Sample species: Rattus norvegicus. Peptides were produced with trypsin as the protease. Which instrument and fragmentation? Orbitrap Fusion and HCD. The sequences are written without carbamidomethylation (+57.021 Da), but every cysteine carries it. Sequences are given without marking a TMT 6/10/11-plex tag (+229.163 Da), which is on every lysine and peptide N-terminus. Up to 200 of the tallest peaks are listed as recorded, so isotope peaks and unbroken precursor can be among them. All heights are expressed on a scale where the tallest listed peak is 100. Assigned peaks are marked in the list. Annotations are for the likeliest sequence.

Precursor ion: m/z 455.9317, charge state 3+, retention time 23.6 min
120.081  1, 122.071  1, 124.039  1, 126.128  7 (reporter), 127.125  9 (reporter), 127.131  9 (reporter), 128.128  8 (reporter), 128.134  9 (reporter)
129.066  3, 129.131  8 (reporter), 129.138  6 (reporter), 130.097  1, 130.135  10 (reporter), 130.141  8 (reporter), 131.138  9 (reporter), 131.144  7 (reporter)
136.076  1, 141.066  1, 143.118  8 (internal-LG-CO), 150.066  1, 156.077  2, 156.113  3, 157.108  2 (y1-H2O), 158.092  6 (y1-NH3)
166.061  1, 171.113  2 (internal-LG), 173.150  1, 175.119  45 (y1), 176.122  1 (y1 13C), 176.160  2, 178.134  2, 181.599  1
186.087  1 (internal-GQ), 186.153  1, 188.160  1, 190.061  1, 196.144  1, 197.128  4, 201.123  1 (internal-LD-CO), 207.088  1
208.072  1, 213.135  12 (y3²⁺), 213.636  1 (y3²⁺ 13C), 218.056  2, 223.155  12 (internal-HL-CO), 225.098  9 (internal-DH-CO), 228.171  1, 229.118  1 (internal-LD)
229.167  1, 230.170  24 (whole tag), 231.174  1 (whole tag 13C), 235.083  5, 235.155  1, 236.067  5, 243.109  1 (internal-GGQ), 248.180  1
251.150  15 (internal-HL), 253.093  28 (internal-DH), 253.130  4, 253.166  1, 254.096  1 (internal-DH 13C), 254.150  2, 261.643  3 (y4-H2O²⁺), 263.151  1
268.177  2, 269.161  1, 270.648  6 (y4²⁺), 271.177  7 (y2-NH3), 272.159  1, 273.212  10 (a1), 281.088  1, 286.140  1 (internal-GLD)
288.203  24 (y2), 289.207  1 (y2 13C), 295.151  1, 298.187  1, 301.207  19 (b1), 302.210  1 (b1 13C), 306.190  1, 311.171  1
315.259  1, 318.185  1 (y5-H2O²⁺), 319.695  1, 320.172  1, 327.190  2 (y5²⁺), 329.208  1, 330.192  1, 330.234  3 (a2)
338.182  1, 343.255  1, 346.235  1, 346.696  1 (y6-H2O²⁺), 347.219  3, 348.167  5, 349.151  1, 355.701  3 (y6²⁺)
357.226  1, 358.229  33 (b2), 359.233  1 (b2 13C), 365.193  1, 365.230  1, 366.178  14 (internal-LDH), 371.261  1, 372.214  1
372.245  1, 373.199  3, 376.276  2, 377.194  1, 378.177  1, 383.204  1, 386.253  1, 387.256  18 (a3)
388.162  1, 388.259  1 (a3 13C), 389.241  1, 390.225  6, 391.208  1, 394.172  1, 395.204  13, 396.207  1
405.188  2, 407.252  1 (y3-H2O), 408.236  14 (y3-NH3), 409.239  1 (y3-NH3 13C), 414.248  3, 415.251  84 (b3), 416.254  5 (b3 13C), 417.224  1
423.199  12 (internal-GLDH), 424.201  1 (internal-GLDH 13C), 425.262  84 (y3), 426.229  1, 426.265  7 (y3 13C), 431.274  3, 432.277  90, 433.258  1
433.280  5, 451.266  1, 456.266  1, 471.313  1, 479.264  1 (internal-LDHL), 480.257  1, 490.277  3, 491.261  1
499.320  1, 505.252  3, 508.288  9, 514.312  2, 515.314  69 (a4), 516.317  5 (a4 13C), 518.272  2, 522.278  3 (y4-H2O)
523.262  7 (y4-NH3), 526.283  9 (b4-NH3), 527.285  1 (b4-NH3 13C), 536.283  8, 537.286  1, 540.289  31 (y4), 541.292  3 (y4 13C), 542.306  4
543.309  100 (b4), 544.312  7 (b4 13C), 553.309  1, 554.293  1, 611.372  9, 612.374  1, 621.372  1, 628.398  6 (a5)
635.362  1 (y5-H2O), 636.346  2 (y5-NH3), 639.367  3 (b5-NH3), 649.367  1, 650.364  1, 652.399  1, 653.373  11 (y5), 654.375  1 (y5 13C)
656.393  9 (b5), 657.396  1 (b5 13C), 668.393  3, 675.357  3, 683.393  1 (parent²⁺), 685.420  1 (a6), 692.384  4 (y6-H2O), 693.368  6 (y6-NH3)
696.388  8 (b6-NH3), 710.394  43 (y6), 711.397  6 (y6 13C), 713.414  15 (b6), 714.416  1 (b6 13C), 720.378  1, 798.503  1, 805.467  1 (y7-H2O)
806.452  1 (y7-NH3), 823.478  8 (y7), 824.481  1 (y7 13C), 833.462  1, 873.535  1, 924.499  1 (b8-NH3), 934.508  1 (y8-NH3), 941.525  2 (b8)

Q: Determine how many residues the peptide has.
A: It has 11 residues.

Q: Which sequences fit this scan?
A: AGGQLGLDHLR
Conf.: near certain